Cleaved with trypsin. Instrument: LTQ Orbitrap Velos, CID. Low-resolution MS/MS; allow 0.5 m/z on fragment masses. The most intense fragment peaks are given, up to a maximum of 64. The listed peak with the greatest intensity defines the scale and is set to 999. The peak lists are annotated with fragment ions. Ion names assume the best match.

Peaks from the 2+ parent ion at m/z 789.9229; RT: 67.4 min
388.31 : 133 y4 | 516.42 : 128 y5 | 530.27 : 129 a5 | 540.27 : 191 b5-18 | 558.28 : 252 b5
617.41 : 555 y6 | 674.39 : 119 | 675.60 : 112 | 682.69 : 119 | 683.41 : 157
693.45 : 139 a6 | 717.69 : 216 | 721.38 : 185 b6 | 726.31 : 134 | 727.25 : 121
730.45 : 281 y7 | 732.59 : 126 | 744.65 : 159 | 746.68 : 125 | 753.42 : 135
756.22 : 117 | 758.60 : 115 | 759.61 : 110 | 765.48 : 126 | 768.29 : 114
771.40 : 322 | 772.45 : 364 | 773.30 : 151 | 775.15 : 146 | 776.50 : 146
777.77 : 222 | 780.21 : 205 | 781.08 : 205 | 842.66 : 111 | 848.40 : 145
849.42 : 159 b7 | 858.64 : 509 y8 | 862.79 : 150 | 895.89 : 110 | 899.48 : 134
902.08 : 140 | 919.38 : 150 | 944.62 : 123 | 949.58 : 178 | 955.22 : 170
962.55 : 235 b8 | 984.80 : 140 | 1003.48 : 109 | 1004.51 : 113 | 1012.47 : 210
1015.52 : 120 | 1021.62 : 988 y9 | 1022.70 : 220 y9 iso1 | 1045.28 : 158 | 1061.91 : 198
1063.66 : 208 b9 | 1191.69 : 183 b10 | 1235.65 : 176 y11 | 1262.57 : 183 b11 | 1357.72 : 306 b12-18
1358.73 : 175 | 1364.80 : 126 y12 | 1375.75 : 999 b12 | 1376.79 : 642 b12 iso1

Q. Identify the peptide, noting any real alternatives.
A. TLEDVYQLTQAIGK
Match probability: 99%

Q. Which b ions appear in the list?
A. b5, b6, b7, b8, b9, b10, b11 and b12.